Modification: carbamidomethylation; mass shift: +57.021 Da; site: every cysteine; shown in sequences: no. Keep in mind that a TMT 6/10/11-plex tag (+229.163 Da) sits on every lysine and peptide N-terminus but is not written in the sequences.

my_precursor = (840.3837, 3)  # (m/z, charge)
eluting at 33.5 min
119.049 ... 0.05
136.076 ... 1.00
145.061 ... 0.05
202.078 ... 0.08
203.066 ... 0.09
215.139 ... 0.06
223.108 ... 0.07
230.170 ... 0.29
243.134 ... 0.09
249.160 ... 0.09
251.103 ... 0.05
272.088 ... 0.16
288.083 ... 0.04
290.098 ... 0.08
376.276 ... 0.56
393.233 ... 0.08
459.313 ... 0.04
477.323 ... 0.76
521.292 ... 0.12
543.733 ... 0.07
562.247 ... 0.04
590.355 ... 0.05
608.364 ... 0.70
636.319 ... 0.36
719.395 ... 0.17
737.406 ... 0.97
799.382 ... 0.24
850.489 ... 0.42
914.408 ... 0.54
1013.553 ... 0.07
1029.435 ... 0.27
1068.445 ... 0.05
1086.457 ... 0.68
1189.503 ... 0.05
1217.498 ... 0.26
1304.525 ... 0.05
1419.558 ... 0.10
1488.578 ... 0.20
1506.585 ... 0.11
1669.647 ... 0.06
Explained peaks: [(376.28, "y1 +K"), (477.32, "y2 +T"), (608.36, "y3 +M"), (737.41, "y4 +E"), (850.49, "y5 +I"), (1013.55, "y6 +Y"), (393.23, "b1 +Y"), (521.29, "b2 +Q"), (636.32, "b3 +D"), (799.38, "b4 +Y"), (914.41, "b5 +D"), (1029.44, "b6 +N(deam)"), (1086.46, "b7 +G"), (1217.50, "b8 +M"), (1304.53, "b9 +S"), (1419.56, "b10 +D"), (1506.59, "b11 +S"), (1669.65, "b12 +Y"), (459.31, "y2-H2O"), (590.36, "y3-H2O"), (719.40, "y4-H2O"), (1068.45, "b7-H2O"), (1488.58, "b11-H2O"), (1189.50, "a8"), (203.07, "internal SD"), (215.14, "internal IE-CO"), (223.11, "internal SY-CO"), (243.13, "internal IE"), (251.10, "internal SY"), (272.09, "internal SDS-H2O"), (288.08, "internal DN(deam)G"), (290.10, "internal SDS"), (136.08, "Y immonium"), (230.17, "cleaved tag")]
Assignment: YQDYDN(deam)GMSDSYIEMTK
Estimated confidence: 99%
Alternative assignments: n/a
Chemical formula: C103[13C]8H165N21[15N]2O39S2; Precursor error: +0.3 ppm; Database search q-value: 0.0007; Observed mass: 2518.129 Da

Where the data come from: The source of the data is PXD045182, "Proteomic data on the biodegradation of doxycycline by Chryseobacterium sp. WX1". Sample organism: Chryseobacterium sp. P567. Sample details: strain: WX1; material: cells; time: 24 h; medium: doxycycline degradation medium. The proteins had been digested by trypsin. Measured on Orbitrap Exploris 480 (HCD).